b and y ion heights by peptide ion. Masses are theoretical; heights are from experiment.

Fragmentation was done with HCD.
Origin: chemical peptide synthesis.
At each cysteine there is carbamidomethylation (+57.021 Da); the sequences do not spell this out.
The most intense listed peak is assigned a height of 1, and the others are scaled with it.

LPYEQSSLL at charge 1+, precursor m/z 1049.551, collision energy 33
	211.144|0.68 [b2]
	245.186|0.08 [y2]
	332.218|0.01 [y3]
	374.207|0.47 [b3]
	419.250|0.03 [y4]
	503.250|1.00 [b4]
	547.309|0.07 [y5]
	631.309|0.59 [b5]
	676.351|0.04 [y6]
	718.341|0.26 [b6]
	805.373|0.26 [b7]
	918.457|0.11 [b8]
	936.467|0.16 [y8]

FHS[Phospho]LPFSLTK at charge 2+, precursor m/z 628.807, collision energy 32
	147.113|0.18 [y1]
	248.160|0.30 [y2]
	285.135|1.00 [b2]
	361.245|0.09 [y3]
	448.277|0.14 [y4]
	452.133|0.09 [b3]
	555.273|0.64 [y9(2+)]
	565.217|0.03 [b4]
	595.345|0.04 [y5]
	662.270|0.02 [b5]
	692.398|0.57 [y6]
	805.482|0.24 [y7]
	809.338|0.02 [b6]
	896.370|0.02 [b7]
	972.480|0.24 [y8]
	1009.454|0.02 [b8]

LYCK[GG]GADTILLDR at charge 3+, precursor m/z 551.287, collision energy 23
	175.119|0.05 [y1]
	258.661|0.06 [y4(2+)]
	277.155|0.12 [b2]
	290.146|0.08 [y2]
	315.203|0.06 [y5(2+)]
	365.727|0.04 [y6(2+)]
	403.230|0.37 [y3]
	437.185|0.05 [b3]
	461.708|0.09 [b7(2+)]
	512.232|0.22 [b8(2+)]
	516.314|1.00 [y4]
	568.774|0.17 [b9(2+)]
	608.338|0.06 [y10(2+)]
	625.316|0.07 [b10(2+)]
	629.398|0.25 [y5]
	688.354|0.47 [y11(2+)]
	730.446|0.11 [y6]
	769.885|0.11 [y12(2+)]
	807.382|0.07 [b6]
	845.473|0.10 [y7]
	922.409|0.05 [b7]
	973.531|0.04 [y9]
	1023.456|0.20 [b8]
	1136.541|0.06 [b9]

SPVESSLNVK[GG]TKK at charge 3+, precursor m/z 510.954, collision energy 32
	147.113|0.15 [y1]
	185.092|0.34 [b2]
	275.208|0.06 [y2]
	284.160|0.11 [b3]
	309.700|0.03 [y4(2+)]
	359.235|0.05 [y5(2+)]
	376.255|0.17 [y3]
	413.203|0.10 [b4]
	416.256|0.07 [y6(2+)]
	472.798|0.09 [y7(2+)]
	500.235|0.08 [b5]
	516.314|0.16 [y8(2+)]
	559.830|0.55 [y9(2+)]
	618.393|0.46 [y4]
	624.351|1.00 [y10(2+)]
	673.886|0.91 [y11(2+)]
	700.351|0.03 [b7]
	717.462|0.23 [y5]
	722.412|0.14 [y12(2+)]
	831.505|0.32 [y6]
	913.463|0.02 [b9]
	944.589|0.07 [y7]
	1031.621|0.08 [y8]
	1118.653|0.17 [y9]
	1247.695|0.05 [y10]

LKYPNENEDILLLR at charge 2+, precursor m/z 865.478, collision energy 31
	175.119|0.13 [y1]
	242.186|0.43 [b2]
	288.203|0.06 [y2]
	401.287|0.05 [y3]
	405.250|0.47 [b3]
	514.371|0.05 [y4]
	627.455|0.11 [y5]
	663.357|0.46 [y11(2+)]
	742.482|0.06 [y6]
	744.888|0.62 [y12(2+)]
	745.388|0.31 [b6]
	808.936|0.12 [y13(2+)]
	871.525|0.05 [y7]
	985.568|0.13 [y8]
	1103.500|0.01 [b9]
	1114.610|0.07 [y9]
	1228.653|0.10 [y10]
	1325.706|1.00 [y11]
	1488.769|0.19 [y12]

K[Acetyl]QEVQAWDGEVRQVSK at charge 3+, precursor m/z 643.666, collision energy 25
	147.113|0.04 [y1]
	234.145|0.06 [y2]
	299.171|0.39 [b2]
	358.724|0.02 [y6(2+)]
	428.214|0.15 [b3]
	451.756|0.15 [y8(2+)]
	509.270|0.04 [y9(2+)]
	527.282|0.08 [b4]
	602.309|0.09 [y10(2+)]
	617.373|0.02 [y5]
	637.828|0.13 [y11(2+)]
	655.341|0.03 [b5]
	701.857|0.24 [y12(2+)]
	716.441|0.03 [y6]
	726.378|0.06 [b6]
	751.392|0.28 [y13(2+)]
	798.892|0.02 [b13(2+)]
	815.913|1.00 [y14(2+)]
	848.426|0.02 [b14(2+)]
	879.942|0.19 [y15(2+)]
	891.942|0.02 [b15(2+)]
	902.505|0.07 [y8]
	1017.532|0.06 [y9]
	1027.484|0.02 [b8]
	1203.612|0.02 [y10]
	1274.649|0.01 [y11]

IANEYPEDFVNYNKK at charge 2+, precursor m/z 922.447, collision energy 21
	428.214|0.21 [b4]
	591.277|0.43 [b5]
	666.357|0.07 [y5]
	708.843|0.14 [y11(2+)]
	830.386|0.21 [y13(2+)]
	865.905|0.14 [y14(2+)]
	912.494|0.21 [y7]
	932.400|0.07 [b8]
	1253.616|1.00 [y10]
	1416.679|0.21 [y11]

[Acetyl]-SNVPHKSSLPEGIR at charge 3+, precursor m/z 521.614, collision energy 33
	175.119|0.14 [y1]
	244.093|0.38 [b2]
	286.164|0.45 [y5(2+)]
	288.203|0.01 [y2]
	343.161|0.13 [b3]
	345.224|0.27 [y3]
	440.214|0.01 [b4]
	474.267|0.25 [y4]
	493.785|0.07 [y9(2+)]
	562.315|0.21 [y10(2+)]
	571.320|1.00 [y5]
	577.273|0.02 [b5]
	610.841|0.40 [y11(2+)]
	660.375|0.04 [y12(2+)]
	684.404|0.05 [y6]
	705.368|0.03 [b6]
	717.397|0.02 [y13(2+)]
	771.436|0.08 [y7]
	792.400|0.02 [b7]
	858.468|0.30 [y8]
	879.432|0.03 [b8]
	986.563|0.23 [y9]
	992.516|0.02 [b9]

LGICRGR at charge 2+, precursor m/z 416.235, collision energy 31
	171.113|0.44 [b2]
	175.119|0.76 [y1]
	232.140|0.38 [y2]
	274.640|0.18 [y4(2+)]
	284.197|0.09 [b3]
	331.182|0.29 [y5(2+)]
	359.693|1.00 [y6(2+)]
	388.242|0.12 [y3]
	548.272|0.24 [y4]
	657.350|0.21 [b6]
	661.356|0.06 [y5]
	718.378|0.24 [y6]